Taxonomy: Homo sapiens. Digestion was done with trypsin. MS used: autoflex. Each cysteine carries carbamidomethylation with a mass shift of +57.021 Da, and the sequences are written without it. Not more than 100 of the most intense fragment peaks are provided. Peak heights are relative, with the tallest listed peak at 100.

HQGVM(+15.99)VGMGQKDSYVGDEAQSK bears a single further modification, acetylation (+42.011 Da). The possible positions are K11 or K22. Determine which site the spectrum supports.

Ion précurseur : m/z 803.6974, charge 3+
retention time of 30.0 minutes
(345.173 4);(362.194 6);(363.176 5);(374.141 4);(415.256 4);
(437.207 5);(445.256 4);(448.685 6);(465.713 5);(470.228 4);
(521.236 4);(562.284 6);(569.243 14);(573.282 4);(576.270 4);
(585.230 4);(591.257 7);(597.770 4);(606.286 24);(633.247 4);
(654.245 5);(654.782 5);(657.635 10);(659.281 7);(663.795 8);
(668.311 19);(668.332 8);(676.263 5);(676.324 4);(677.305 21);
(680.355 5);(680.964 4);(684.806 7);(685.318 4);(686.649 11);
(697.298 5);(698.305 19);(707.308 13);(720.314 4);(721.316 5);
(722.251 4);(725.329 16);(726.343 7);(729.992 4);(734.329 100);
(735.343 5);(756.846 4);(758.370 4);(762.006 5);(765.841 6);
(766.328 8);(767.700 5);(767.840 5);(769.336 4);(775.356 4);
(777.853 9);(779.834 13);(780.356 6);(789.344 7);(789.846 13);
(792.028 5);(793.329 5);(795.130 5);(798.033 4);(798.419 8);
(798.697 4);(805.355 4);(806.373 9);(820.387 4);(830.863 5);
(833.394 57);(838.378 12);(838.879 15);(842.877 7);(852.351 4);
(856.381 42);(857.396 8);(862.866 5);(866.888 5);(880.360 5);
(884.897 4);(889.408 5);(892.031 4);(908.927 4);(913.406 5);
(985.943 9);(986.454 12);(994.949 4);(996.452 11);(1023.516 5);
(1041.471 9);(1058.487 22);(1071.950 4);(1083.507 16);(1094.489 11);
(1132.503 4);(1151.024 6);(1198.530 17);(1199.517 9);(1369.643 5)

The modification must be on K11, not on K22, to fit b11++ at 606.286, y7+ at 734.329 and y8+ at 833.394. Site = K11; peptide = HQGVM(+15.99)VGMGQK(+42.01)DSYVGDEAQSK.

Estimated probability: 90%
Fragment assignments:
345.17,y3-NH3+
363.18,b7++
448.69,b9-NH3++
521.24,b10++
562.28,y5+
569.24,b5+
591.26,y11-NH3++
597.77,b11-NH3++
606.29,b11++
654.78,b12-H2O++
663.80,b12++
668.31,b6+
677.31,y6+
684.81,y12++
698.31,b13-H2O++
707.31,b13++
725.33,b7+
734.33,y7+
779.83,b14-H2O++
798.03,precursor-NH3+++
833.39,y8+
838.38,b15++
838.88,b15++ isotope
842.88,y15++
856.38,b8+
862.87,y16-NH3++
866.89,b16++
913.41,b9+
985.94,y18-NH3++
996.45,y9+
1041.47,b10+
1083.51,y10+
1198.53,y11+